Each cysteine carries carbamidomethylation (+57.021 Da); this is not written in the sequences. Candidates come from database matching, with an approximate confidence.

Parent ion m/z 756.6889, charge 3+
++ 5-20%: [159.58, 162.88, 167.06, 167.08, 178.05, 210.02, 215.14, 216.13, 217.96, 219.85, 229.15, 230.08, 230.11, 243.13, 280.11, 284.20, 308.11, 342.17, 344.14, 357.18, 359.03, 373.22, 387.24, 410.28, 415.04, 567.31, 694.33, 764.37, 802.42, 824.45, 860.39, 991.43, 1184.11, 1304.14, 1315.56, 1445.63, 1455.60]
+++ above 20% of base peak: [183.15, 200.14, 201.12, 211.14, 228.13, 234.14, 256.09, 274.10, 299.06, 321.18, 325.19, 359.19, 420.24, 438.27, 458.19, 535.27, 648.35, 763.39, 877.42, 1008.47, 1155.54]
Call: ASDLPLNIECFMNDLDVSSK
Confidence: near certain
Chemical formula: C96H154N24O35S2
Calculated mass: 2267.0450 Da
Cleavages seen: 12 of 19
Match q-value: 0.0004
Protein: Heat shock 70 kDa protein 4L (Hspa4l, P48722)
Position in protein: 281-300
Organism: Mus musculus
Neutral mass: 2267.045 Da
Peptide ends: one end was not made by the enzyme
Residues the ladder does not order: A1-D3, L4-I8, S19-K20
Ion assignments:
- int. LP-CO, 183.15
- int. LN-CO, 200.14
- int. LP, 211.14
- int. IE-CO, 215.14
- y2-H2O, 216.13
- int. LN, 228.13
- int. ND, 230.08
- y2, 234.14
- int. IE, 243.13
- b3-H2O, 256.09
- b3, 274.10
- int. CF-CO, 280.11
- int. CF, 308.11
- y3, 321.18
- int. PLN, 325.19
- int. DLD, 344.14
- int. NIE, 357.18
- y4, 420.24
- int. LPLN, 438.27
- int. NDLD, 458.19
- y5, 535.27
- int. PLNIE, 567.31
- y6, 648.35
- b7-NH3, 694.33
- y7, 763.39
- b8, 824.45
- y8-NH3, 860.39
- y8, 877.42
- y9-NH3, 991.43
- y9, 1008.47
- y10, 1155.54
- y11, 1315.56

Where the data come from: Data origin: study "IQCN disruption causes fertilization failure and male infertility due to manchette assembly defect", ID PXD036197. The sample originates from Mus musculus. Conditions of this sample: strain: C57BL/6J; material: testis; time: 8 weeks of age; extract: calmodulin immunoprecipitation eluate. Proteins were cut into peptides with trypsin. MS instrument: Q Exactive HF. Processing: isotope clusters collapsed and converted to charge 1; other peaks left as measured.